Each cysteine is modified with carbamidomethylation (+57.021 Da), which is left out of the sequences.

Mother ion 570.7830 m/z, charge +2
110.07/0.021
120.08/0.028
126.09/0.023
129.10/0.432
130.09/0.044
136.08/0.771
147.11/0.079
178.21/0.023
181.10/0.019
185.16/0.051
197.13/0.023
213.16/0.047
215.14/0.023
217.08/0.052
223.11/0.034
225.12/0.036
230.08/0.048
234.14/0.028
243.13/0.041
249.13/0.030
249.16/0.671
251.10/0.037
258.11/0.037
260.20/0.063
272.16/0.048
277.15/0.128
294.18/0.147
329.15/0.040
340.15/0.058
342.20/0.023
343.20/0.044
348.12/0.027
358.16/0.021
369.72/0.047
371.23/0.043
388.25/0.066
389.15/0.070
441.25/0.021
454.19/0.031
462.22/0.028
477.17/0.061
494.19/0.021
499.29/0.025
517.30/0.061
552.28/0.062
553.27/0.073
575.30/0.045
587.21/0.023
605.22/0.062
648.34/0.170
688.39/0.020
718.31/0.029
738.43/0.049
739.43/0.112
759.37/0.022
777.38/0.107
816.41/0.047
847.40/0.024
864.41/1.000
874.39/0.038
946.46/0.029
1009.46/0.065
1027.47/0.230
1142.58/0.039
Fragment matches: 129.10: y1-H2O, 130.09: y1-NH3, 136.08: Imm-Y, 147.11: y1, 217.08: internal-SE, 223.11: internal-YS-CO, 249.16: a2, 251.10: internal-YS, 258.11: internal-EQ, 260.20: y2, 277.15: b2, 348.12: internal-SEM, 371.23: y3-NH3, 388.25: y3, 389.15: internal-MEQ, 477.17: internal-SEME, 499.29: y4-H2O, 517.30: y4, 648.34: y5, 759.37: y6-H2O, 777.38: y6, 864.41: y7, 1009.46: y8-H2O, 1027.47: y8
Possible identities:
1) LYSEMEQLK (confident, 99%)
PTMs: none
Precursor mass error: -1.6 ppm
Intensity explained: 73%
Order not shown by the fragments: none

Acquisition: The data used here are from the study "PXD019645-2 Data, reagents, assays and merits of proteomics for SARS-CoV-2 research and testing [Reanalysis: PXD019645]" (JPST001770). The digesting enzyme was trypsin. Measured on Orbitrap Fusion Lumos.